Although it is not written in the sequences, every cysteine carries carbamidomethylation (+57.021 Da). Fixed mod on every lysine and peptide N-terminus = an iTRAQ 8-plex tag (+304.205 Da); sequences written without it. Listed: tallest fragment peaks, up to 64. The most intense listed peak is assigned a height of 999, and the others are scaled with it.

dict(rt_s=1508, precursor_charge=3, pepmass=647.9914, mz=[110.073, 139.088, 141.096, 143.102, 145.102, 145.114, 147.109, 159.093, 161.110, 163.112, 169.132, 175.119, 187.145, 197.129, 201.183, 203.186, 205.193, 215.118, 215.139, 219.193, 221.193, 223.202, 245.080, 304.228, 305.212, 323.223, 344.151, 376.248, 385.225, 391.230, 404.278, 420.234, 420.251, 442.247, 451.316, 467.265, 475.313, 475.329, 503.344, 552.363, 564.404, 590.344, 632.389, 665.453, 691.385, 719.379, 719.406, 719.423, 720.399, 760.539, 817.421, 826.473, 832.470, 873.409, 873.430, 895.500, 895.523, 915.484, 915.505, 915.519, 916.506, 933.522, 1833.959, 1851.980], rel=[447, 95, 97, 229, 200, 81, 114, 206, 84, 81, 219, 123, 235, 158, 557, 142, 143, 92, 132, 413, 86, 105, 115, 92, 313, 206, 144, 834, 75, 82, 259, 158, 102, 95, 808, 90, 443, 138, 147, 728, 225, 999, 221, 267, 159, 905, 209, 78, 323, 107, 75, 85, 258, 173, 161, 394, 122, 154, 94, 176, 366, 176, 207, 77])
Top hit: VVEHGGWPSWVNDR
P(correct): 0.90
Lower-ranked matches: none in contention
Mods: only the fixed ones
Formula: C81[13C]7H128N25[15N]O24
Calculated mass: 1940.9800 Da
Error: -14.2 ppm
Matched intensity: 14%
Cleavages seen: 8 of 13
Taxon: Arachis hypogaea
Observed mass: 1940.952 Da
Marked peaks:
- y1, 175.119
- y7, 873.430
- b1, 404.278
- b2, 503.344
- b3, 632.389
- b4++, 385.225
- b5, 826.473
- b6++, 442.247
- immonium H, 110.073
- immonium W, 159.093
- cleaved tag, 305.212

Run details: This sample is of Arachis hypogaea origin. Recorded for this sample: run type: fraction series; material: shell; extract: high-pH reversed-phase peptide fraction; itraq channels: mixed treatment conditions. Digestion was done with trypsin. Data were collected on TripleTOF 5600.